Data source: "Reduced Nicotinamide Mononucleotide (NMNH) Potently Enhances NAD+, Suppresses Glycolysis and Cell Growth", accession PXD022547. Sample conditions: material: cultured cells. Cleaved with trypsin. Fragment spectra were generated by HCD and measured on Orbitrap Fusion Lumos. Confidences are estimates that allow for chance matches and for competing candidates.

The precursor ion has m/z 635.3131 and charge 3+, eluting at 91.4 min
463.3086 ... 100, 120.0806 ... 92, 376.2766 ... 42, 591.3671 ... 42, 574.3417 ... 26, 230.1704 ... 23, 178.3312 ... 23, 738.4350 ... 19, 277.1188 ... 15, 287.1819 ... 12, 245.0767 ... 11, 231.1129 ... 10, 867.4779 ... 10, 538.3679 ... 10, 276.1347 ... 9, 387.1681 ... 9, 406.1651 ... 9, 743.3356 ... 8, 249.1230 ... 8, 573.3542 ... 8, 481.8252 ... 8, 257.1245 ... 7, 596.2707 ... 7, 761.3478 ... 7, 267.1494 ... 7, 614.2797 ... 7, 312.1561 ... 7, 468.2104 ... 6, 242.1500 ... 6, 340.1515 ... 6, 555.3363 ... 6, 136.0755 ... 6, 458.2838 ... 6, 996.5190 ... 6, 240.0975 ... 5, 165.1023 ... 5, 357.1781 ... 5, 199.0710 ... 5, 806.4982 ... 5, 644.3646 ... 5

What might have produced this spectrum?
EDIQQFFEEFQSK[+229.1629]
Confidence: very high

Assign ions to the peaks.
120.0806 → imm. F
230.1704 → intact tag
242.1500 → IQ internal
245.0767 → b2
249.1230 → FE-CO internal
257.1245 → QQ internal
276.1347 → QF internal
277.1188 → FE internal
287.1819 → y3-H2O(2+)
340.1515 → b3-H2O
357.1781 → DIQ internal
376.2766 → y1
463.3086 → y2
468.2104 → b4-H2O
573.3542 → y3-H2O
574.3417 → y3-NH3
591.3671 → y3
596.2707 → b5-H2O
614.2797 → b5
738.4350 → y4
743.3356 → b6-H2O
761.3478 → b6
867.4779 → y5
996.5190 → y6